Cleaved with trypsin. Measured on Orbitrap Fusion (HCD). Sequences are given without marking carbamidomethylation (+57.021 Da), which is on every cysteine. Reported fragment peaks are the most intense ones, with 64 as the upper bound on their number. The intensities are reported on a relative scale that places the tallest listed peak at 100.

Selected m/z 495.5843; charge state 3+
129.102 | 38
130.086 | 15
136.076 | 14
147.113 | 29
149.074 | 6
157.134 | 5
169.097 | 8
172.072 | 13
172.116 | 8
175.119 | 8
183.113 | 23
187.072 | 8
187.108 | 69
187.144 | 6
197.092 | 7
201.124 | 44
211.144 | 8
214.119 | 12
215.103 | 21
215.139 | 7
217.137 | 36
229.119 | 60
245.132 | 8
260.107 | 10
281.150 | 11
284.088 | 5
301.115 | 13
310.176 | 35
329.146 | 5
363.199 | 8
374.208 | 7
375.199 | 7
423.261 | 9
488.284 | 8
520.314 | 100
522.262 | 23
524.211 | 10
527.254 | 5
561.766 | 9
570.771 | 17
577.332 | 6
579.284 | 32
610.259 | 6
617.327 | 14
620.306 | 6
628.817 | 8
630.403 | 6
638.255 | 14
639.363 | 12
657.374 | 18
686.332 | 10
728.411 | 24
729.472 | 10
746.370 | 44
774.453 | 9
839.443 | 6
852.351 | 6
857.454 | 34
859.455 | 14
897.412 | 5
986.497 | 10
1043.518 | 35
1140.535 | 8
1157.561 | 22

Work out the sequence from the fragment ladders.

Precursor record: m/z 495.5843 | charge 3+ | neutral mass 1483.731 Da.

Stepping through the y ions from the C-terminus, beginning from water plus a proton (19.018):
y1 147.113: +128.095 = K
y2 310.176: +163.063 = Y
y3 423.261: +113.085 = L/I
y4 520.314: +97.053 = P
y5 657.374: +137.060 = H
y6 728.411: +71.037 = A
y7 857.454: +129.043 = E
y8 986.497: +129.043 = E
y9 1043.518: +57.021 = G
y10 1157.561: +114.043 = N
Difference between MH+ and the last y ion: 327.18 = a gap that this step does not resolve

So far the sequence reads (327.18 Da)NGEEAHPLYK, with masses in place of the unread parts. Read L as L or I.

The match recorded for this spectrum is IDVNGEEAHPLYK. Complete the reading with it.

The gap of 327.18 is IDV, calculated 327.179.
The peptide's calculated mass is 1483.731 Da.

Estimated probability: 99%
Fragment annotation:
- y1-H2O, 129.102
- y1-NH3, 130.086
- Imm-Y, 136.076
- y1, 147.113
- internal NG, 172.072
- internal GE, 187.072
- internal DV-CO, 187.108
- a2, 201.124
- internal PL, 211.144
- internal VN, 214.119
- internal DV, 215.103
- b2, 229.119
- internal NGE, 301.115
- y2, 310.176
- internal DVN, 329.146
- internal PLY, 374.208
- y3, 423.261
- y4, 520.314
- y9^2, 522.262
- y10-NH3^2, 570.771
- y10^2, 579.284
- y11-NH3^2, 620.306
- y11^2, 628.817
- y5, 657.374
- y12^2, 686.332
- y6, 728.411
- y7-H2O, 839.443
- y7, 857.454
- y8, 986.497
- y9, 1043.518
- y10-NH3, 1140.535
- y10, 1157.561